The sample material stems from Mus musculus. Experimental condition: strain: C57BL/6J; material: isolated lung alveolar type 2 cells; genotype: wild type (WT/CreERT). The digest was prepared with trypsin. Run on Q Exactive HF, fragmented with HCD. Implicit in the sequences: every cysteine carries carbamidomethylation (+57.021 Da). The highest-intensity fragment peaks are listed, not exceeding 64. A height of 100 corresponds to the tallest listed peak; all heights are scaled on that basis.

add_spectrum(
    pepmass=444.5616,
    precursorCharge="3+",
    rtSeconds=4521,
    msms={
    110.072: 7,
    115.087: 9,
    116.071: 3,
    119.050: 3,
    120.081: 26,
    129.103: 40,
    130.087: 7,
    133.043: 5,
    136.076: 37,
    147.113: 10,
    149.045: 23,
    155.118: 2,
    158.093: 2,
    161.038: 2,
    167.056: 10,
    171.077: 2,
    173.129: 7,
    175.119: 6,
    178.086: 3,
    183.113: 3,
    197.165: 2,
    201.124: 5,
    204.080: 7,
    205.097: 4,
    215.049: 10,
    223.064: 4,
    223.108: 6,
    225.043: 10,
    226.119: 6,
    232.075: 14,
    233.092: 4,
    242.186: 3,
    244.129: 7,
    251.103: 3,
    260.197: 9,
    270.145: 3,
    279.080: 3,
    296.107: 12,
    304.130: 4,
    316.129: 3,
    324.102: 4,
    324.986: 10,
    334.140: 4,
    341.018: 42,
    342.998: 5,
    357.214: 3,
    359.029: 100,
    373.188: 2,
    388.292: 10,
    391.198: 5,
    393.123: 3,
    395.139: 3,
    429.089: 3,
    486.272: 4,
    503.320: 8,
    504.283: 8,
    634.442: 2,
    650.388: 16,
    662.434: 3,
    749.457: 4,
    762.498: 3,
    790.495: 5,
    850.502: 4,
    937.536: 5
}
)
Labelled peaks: 147.11 y1 +K, 260.20 y2 +L, 388.29 y3 +K, 503.32 y4 +D, 650.39 y5 +F, 749.46 y6 +V, 850.50 y7 +T, 937.54 y8 +S, 232.08 b2 +AC, 395.14 b3 +Y, 129.10 y1-18, 130.09 y1-17, 242.19 y2-18, 204.08 a2, 357.21 internal DKL, 391.20 internal FDK, 504.28 internal FDKL, 120.08 Imm-F, 133.04 Imm-C(cam), 136.08 Imm-Y
Top candidate: ACYSTVFDKLK 99%
Chemical formula: C60H94N14O18S
Precursor mass error: +2.9 ppm
Share of listed intensity explained: 38%
Species: Bos taurus
Neutral mass: 1330.663 Da
Peptide ends: one end was not made by the enzyme
Order taken from the database: A1-C2